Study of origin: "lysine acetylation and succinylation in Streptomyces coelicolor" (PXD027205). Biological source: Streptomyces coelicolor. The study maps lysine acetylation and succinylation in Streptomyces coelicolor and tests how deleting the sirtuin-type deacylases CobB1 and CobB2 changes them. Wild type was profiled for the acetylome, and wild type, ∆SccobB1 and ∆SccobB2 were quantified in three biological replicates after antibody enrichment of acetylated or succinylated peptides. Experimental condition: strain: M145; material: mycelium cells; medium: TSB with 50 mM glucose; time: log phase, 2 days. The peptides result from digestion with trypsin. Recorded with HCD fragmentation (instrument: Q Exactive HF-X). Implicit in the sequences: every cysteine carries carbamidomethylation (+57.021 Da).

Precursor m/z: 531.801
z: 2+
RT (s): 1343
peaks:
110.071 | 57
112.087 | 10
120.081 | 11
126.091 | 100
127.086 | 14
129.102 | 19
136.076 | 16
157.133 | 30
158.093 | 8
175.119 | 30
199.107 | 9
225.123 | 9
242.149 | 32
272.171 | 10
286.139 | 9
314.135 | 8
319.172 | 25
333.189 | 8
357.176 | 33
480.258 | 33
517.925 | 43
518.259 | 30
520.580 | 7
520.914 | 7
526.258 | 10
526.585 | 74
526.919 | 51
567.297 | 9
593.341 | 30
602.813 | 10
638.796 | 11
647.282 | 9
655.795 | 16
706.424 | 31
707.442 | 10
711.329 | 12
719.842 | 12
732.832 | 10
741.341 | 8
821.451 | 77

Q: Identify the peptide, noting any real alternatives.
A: AK[Acetyl]DLIFTGR
P(correct): 99%

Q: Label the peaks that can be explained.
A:
- 126.091: Imm-K(ac)-NH3
- 821.451: y7+
- 480.258: y4+
- 357.176: b3+
- 242.149: b2+
- 706.424: y6+
- 175.119: y1+
- 593.341: y5+
- 120.081: Imm-F
- 112.087: Imm-R-NH3
- 225.123: b2-NH3+
- 333.189: y3+
- 158.093: y1-NH3+

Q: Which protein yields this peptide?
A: enoyl-CoA hydratase (SCO5459, Q9L1E6), residues 153 to 161.

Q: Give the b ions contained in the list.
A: b2 and b3.

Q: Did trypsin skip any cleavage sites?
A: It has none.

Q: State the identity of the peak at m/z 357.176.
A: m/z 357.176 represents b3+, namely the first 3 residues (AKD), charge 1+.